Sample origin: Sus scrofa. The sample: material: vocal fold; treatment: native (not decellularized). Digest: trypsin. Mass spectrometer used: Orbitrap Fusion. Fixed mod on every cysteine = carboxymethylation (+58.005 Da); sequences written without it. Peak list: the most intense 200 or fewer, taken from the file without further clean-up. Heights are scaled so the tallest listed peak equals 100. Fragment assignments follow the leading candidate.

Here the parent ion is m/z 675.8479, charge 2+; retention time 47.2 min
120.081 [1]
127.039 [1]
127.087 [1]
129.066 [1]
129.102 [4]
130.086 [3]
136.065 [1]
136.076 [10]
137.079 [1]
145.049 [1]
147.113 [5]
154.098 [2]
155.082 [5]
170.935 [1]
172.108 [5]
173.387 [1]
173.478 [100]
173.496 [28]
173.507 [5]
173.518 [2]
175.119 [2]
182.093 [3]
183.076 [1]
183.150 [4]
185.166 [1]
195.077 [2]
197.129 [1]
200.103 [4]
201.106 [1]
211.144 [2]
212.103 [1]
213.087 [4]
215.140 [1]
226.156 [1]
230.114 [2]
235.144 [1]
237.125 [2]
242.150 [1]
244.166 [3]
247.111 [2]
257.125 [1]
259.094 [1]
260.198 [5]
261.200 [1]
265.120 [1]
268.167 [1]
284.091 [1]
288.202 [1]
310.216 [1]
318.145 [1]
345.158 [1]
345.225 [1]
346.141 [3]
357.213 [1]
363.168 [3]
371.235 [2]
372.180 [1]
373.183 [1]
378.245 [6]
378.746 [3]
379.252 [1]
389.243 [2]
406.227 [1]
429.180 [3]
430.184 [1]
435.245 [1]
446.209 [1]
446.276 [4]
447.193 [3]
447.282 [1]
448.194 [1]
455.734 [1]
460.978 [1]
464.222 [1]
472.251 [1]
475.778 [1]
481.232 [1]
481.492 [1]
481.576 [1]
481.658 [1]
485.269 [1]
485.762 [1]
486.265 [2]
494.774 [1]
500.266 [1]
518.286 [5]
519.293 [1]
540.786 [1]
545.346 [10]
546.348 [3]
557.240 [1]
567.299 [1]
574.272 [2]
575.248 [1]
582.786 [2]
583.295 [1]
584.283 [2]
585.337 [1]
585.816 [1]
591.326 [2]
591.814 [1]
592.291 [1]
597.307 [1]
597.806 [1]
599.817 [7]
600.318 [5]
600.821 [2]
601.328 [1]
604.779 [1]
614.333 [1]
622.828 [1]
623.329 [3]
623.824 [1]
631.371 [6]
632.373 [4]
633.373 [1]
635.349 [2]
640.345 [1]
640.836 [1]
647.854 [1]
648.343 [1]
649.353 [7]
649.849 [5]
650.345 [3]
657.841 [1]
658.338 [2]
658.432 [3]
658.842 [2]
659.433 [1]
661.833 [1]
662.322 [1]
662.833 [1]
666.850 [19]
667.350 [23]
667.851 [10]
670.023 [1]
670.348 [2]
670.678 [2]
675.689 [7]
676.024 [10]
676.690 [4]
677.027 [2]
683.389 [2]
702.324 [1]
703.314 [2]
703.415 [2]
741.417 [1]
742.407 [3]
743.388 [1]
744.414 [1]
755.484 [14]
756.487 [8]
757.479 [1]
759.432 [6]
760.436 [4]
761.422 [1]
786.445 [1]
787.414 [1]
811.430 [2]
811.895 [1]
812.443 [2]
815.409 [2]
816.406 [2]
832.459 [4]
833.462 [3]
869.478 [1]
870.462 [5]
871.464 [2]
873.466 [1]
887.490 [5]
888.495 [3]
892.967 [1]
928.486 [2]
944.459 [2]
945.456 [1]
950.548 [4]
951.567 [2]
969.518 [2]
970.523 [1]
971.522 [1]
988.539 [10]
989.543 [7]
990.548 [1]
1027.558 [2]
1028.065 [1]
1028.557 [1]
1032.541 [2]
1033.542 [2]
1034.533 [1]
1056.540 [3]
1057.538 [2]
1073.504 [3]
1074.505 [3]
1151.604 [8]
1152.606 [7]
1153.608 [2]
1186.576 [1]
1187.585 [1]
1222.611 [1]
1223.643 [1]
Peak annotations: 147.113 -> y1 +K, 260.198 -> y2 +L, 389.243 -> y3 +E, 518.286 -> y4 +E, 631.371 -> y5 +I, 759.432 -> y6 +Q, 887.490 -> y7 +Q, 988.539 -> y8 +T, 494.774 -> y8++, 1151.604 -> y9 +Y, 200.103 -> b2 +QA, 363.168 -> b3 +Y, 464.222 -> b4 +T, 129.102 -> y1-H2O, 130.086 -> y1-NH3, 371.235 -> y3-H2O, 741.417 -> y6-H2O, 742.407 -> y6-NH3, 869.478 -> y7-H2O, 870.462 -> y7-NH3, 435.245 -> y7-H2O++, 485.762 -> y8-H2O++, 486.265 -> y8-NH3++, 567.299 -> y9-H2O++, 182.093 -> b2-H2O, 183.076 -> b2-NH3, 345.158 -> b3-H2O, 346.141 -> b3-NH3, 446.209 -> b4-H2O, 447.193 -> b4-NH3, 574.272 -> b5-H2O, 575.248 -> b5-NH3, 702.324 -> b6-H2O, 703.314 -> b6-NH3, 815.409 -> b7-H2O, 944.459 -> b8-H2O, 1073.504 -> b9-H2O, 1186.576 -> b10-H2O, 172.108 -> a2, 666.850 -> p-H2O++, 372.180 -> internal-IEE, 136.076 -> imm. Y, 137.079 -> imm. Y 13C, 201.106 -> b2 13C, 261.200 -> y2 13C, 448.194 -> b4-NH3 13C, 519.293 -> y4 13C, 632.373 -> y5 13C, 633.373 -> y5 13C2, 667.350 -> p-H2O++ 13C, 667.851 -> p-H2O++ 13C2, 760.436 -> y6 13C, 816.406 -> b7-H2O 13C, 871.464 -> y7-NH3 13C, 888.495 -> y7 13C, 945.456 -> b8-H2O 13C, 989.543 -> y8 13C, 990.548 -> y8 13C2, 1074.505 -> b9-H2O 13C, 1152.606 -> y9 13C, 1153.608 -> y9 13C2, 1187.585 -> b10-H2O 13C
ID: QAYTQQIEELK
Confidence in the match: 99%
Close rivals: none close
Elemental formula: C59H95N15O21
Calculated mass: 1349.6827 Da
Precursor mass error: -1.1 ppm
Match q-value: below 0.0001
Neutral mass: 1349.681 Da
Order not fixed by the main ion series: Q1-A2